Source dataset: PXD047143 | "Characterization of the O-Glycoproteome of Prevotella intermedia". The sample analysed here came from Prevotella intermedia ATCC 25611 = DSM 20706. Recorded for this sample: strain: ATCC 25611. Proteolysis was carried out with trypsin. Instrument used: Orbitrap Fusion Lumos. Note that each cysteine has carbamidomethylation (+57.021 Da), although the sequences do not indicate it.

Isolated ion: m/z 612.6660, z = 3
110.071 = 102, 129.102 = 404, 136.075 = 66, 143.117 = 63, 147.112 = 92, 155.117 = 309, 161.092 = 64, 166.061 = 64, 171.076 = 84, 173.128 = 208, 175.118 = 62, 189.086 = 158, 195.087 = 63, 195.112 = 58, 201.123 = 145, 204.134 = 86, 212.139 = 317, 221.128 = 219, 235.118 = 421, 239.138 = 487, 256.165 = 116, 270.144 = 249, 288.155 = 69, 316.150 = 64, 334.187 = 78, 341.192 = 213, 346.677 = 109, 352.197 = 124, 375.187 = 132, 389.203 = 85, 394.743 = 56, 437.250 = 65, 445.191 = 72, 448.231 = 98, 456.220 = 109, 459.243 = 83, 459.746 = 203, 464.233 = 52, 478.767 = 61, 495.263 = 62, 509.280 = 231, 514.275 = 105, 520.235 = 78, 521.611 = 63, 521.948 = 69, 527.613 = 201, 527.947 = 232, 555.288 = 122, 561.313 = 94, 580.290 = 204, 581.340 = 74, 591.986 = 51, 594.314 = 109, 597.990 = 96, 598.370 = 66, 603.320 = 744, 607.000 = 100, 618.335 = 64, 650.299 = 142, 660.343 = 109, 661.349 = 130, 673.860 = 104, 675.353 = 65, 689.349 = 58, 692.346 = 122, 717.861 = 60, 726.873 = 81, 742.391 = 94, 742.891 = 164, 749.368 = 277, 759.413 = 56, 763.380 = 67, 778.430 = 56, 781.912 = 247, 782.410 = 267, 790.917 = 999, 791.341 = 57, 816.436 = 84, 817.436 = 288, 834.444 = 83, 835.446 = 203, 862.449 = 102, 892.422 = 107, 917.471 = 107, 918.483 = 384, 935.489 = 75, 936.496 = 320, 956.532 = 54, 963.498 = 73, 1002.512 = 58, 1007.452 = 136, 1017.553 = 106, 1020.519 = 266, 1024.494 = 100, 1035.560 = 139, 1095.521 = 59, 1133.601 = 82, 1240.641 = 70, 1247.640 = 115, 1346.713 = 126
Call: [Delta:H(2)C(2)]-TKPHVNIGTIGHVDHGK
Confidence in the match: 65%
Could also be: other 35%
Precursor neutral mass: 1834.976 Da
Identified fragments: 790.917 is y15++; 239.138 is b2-NH3+; 129.102 is y1-H2O+; 749.368 is y7+; 782.410 is y15-NH3++; 1020.519 is y10+; 781.912 is y15-H2O++; 527.947 is y15+++ isotope; 341.192 is y3+; 527.613 is y15+++; 742.891 is y14++ isotope; 375.187 is y7++; 1346.713 is y13+; 352.197 is b6++; 555.288 is y5+; 692.346 is y6+; 256.165 is b2+; 1247.640 is y12+; 346.677 is y6++; 456.220 is y4+; 673.860 is y13++; 110.071 is H immonium; 862.449 is y8+; 448.231 is int. PHVN; 561.313 is int. PHVNI; 742.391 is y14++; 147.112 is y1+; 204.134 is y2+; 1133.601 is y11+; 334.187 is int. PHV; 963.498 is y9+; 437.250 is b8++; 618.335 is int. PHVNIG; 495.263 is y14+++; 478.767 is b9-H2O++; 1002.512 is y10-H2O+; 956.532 is b9-H2O+